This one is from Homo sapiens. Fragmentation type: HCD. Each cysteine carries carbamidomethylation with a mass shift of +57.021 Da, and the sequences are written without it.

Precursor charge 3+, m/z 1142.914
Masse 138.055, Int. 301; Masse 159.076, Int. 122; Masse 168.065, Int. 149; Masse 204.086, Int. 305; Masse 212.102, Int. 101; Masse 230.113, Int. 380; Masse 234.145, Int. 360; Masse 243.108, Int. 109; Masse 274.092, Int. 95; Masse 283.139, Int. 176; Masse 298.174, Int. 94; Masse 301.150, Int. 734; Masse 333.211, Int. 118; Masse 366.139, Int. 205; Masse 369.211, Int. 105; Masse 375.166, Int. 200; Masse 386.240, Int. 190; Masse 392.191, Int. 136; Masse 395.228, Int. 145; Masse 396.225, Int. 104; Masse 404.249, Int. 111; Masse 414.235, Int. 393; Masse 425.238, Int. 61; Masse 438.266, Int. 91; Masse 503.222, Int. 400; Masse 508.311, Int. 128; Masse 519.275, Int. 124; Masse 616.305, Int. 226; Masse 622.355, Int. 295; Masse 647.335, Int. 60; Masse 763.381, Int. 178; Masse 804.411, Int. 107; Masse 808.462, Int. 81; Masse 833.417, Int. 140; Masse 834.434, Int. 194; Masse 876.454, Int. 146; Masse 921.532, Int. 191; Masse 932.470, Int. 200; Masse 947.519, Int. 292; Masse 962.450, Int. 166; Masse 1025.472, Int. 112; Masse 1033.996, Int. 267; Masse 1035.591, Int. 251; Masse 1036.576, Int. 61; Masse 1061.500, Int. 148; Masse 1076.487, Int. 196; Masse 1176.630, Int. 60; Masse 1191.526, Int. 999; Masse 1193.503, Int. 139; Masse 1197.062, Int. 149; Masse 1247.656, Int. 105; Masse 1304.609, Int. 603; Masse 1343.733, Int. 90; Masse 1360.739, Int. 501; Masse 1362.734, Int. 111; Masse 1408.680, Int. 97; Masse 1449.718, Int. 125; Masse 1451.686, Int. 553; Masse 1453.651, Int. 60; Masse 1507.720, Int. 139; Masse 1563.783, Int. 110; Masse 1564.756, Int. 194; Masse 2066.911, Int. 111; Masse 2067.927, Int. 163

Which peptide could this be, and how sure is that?
SAAALPSPILNPDIPYNQLFIN(+0.98)NEWQDAVSK
Certainty: 90%
Could also be: SAAALPSPILNPDIPYNQLFINN(+0.98)EWQDAVSK, 5%
The doubt is over which residue is modified.

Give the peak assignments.
159.076	b(2)
212.102	b(3)-H2O
230.113	b(3)
234.145	y(2)
243.108	internal NQ
283.139	b(4)-H2O
298.174	internal LPS
301.150	b(4)
333.211	y(3)
369.211	internal ALPS
375.166	internal PYN
386.240	y(4)-H2O
395.228	internal LPSP
396.225	b(5)-H2O
404.249	y(4)
414.235	b(5)
438.266	internal PILN
503.222	internal PYNQ
508.311	internal PSPIL
519.275	y(5)
616.305	internal PYNQL
622.355	internal PSPILN
647.335	y(6)
808.462	b(9)
833.417	y(7)
921.532	b(10)
962.450	y(8)
1025.472	y(17)-NH3++
1033.996	y(17)++
1035.591	b(11)
1076.487	y(9)
1191.526	y(10)
1247.656	b(13)
1304.609	y(11)
1343.733	b(14)-NH3
1360.739	b(14)
1449.718	y(25)-H2O++
1451.686	y(12)
1563.783	y(27)++
1564.756	y(13)

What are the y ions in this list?
y2, y3, y4, y5, y6, y7, y8, y9, y10, y11, y12, y13, y17 and y27.

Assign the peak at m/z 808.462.
At m/z 808.462: b(9), corresponding to the first 9 residues (SAAALPSPI), charge 1+.

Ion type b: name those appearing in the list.
b2, b3, b4, b5, b9, b10, b11, b13 and b14.

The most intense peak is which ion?
The m/z 1191.526 peak is y(10), meaning the last 10 residues (NNEWQDAVSK), charge 1+.